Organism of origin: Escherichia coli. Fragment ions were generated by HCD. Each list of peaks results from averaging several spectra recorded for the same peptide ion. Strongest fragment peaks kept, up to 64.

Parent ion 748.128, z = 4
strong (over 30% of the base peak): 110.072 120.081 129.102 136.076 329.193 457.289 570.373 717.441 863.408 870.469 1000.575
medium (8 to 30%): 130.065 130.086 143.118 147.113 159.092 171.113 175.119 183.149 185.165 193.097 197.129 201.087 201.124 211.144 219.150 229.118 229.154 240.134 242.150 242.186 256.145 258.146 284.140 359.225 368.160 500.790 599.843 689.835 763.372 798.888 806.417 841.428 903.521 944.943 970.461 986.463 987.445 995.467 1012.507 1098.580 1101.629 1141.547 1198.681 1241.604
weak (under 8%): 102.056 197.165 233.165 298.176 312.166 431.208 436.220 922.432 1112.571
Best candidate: KLGYFVTESSEHFAEYTPWFIKPGR
Certainty: 99%
Competing matches: none close
Theoretical neutral mass: 2988.4810 Da
Share of listed intensity explained: 68%
Bond coverage: 16 of 24
Order taken from the database: K1-L2, G3-V6, T7-S10, P23-G24
Annotated peaks: {"102.06": "Imm-E", "110.07": "Imm-H", "120.08": "Imm-F", "136.08": "Imm-Y", "143.12": "internal LG-CO", "159.09": "Imm-W", "171.11": "internal LG", "175.12": "y1", "201.09": "internal AE", "201.12": "internal VT", "242.19": "b2", "256.15": "internal PW-CO", "284.14": "internal PW", "312.17": "y3-NH3", "329.19": "y3", "359.23": "y6 2+", "368.16": "internal GYF", "431.21": "internal PWF", "457.29": "y4", "500.79": "y8 2+", "570.37": "y5", "689.84": "b12 2+", "717.44": "y6", "763.37": "b13 2+", "798.89": "b14 2+", "806.42": "y13 2+", "863.41": "b15 2+", "903.52": "y7", "944.94": "b16 2+", "986.46": "b17-H2O 2+", "995.47": "b17 2+", "1000.58": "y8", "1101.63": "y9", "1112.57": "b10", "1141.55": "y19 2+", "1241.60": "b11"}